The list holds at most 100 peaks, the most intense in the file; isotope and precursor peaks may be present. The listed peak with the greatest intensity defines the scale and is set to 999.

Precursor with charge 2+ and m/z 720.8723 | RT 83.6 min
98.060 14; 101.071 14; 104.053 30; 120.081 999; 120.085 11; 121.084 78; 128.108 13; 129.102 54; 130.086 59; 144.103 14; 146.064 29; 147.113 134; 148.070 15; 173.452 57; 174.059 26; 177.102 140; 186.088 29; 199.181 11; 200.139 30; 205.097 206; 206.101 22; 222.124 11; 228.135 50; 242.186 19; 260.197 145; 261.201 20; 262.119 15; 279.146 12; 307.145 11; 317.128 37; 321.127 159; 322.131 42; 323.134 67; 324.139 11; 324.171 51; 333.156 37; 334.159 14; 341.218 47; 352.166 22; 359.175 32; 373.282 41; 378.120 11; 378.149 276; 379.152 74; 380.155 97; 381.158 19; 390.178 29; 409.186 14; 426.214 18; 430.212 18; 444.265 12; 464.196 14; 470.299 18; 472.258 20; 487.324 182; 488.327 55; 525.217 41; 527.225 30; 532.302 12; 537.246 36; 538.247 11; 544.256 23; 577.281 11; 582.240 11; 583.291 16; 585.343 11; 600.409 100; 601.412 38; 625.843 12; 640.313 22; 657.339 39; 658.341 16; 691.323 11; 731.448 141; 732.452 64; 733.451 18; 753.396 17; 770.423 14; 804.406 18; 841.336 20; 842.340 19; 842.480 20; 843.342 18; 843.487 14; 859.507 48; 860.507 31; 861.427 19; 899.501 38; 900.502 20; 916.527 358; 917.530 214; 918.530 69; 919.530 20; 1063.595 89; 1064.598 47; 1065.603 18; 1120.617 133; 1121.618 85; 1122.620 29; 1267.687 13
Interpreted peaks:
| m/z | ion |
|---|---|
| 147.113 | y1 +K |
| 260.197 | y2 +L |
| 373.282 | y3 +I |
| 487.324 | y4 +N |
| 600.409 | y5 +I |
| 731.448 | y6 +M |
| 859.507 | y7 +Q |
| 916.527 | y8 +G |
| 1063.595 | y9 +F |
| 532.302 | y9 2+ |
| 1120.617 | y10 +G |
| 1267.687 | y11 +F |
| 174.059 | b1 +[+42.0106]-M |
| 321.127 | b2 +F |
| 378.149 | b3 +G |
| 525.217 | b4 +F |
| 582.240 | b5 +G |
| 841.336 | b7 +QM |
| 129.102 | y1-H2O |
| 130.086 | y1-NH3 |
| 242.186 | y2-H2O |
| 470.299 | y4-NH3 |
| 842.480 | y7-NH3 |
| 899.501 | y8-NH3 |
| 146.064 | a1 |
| 177.102 | internal FG-CO |
| 186.088 | internal GQ |
| 200.139 | internal IN-CO |
| 205.097 | internal FG |
| 228.135 | internal IN |
| 262.119 | internal GFG |
| 317.128 | internal GQM |
| 333.156 | internal FGQ |
| 341.218 | internal INI |
| 352.166 | internal FGF |
| 359.175 | internal MIN |
| 390.178 | internal GFGQ |
| 409.186 | internal FGFG |
| 430.212 | internal GQMI |
| 464.196 | internal FGQM |
| 472.258 | internal MINI |
| 101.071 | imm Q |
| 104.053 | imm M |
| 120.081 | imm F |
| 121.084 | imm F M+1 |
| 206.101 | internal FG M+1 |
| 261.201 | y2 M+1 |
| 322.131 | b2 M+1 |
| 334.159 | internal FGQ M+1 |
| 379.152 | b3 M+1 |
| 488.327 | y4 M+1 |
| 601.412 | y5 M+1 |
| 732.452 | y6 M+1 |
| 733.451 | y6 M+2 |
| 842.340 | b7 M+1 |
| 843.342 | b7 M+2 |
| 843.487 | y7-NH3 M+1 |
| 860.507 | y7 M+1 |
| 900.502 | y8-NH3 M+1 |
| 917.530 | y8 M+1 |
| 918.530 | y8 M+2 |
| 919.530 | y8 M+3 |
| 1064.598 | y9 M+1 |
| 1065.603 | y9 M+2 |
| 1121.618 | y10 M+1 |
| 1122.620 | y10 M+2 |
Peptide call: [+42.0106]-MFGFGQMINILK (high)
Modifications: acetylation on the N-terminus; Elemental formula: C67H105N15O16S2; Intensity explained: 87%; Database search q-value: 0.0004; Measured neutral mass: 1439.730 Da; Residues whose order the peaks leave open: none

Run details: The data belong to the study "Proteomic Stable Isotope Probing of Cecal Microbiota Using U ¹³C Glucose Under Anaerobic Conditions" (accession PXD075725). Experimental condition: organism: mouse cecal microbiota; treatment: 100% U-13C glucose labelling; medium: deoxygenated M9 medium with 0.3 g/L sodium thioglycolate; setting: anaerobic incubation. Protease: trypsin. Mass spectrometer Orbitrap Fusion Lumos, fragmentation HCD.